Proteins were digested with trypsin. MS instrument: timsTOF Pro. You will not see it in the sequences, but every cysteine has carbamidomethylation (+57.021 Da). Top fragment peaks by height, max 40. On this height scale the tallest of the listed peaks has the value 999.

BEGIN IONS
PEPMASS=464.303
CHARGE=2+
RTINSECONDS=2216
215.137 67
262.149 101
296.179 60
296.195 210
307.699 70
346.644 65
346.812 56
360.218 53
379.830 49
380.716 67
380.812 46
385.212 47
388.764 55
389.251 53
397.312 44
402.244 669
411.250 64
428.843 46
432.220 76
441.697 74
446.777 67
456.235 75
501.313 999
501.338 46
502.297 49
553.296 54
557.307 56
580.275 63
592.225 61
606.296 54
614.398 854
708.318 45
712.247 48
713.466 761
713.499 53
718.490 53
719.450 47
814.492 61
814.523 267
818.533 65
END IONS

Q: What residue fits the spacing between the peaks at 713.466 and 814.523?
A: Peak-to-peak difference 101.057; matches threonine (T), residue mass 101.048.

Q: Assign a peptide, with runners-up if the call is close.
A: LTVLVGGLR
Est. probability: 99%
Runners-up: none

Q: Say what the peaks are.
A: 215.137 is b(2), 296.195 is b(3)-H2O, 307.699 is y(6)++, 385.212 is y(4)-NH3, 402.244 is y(4), 501.313 is y(5), 614.398 is y(6), 713.466 is y(7), 814.523 is y(8)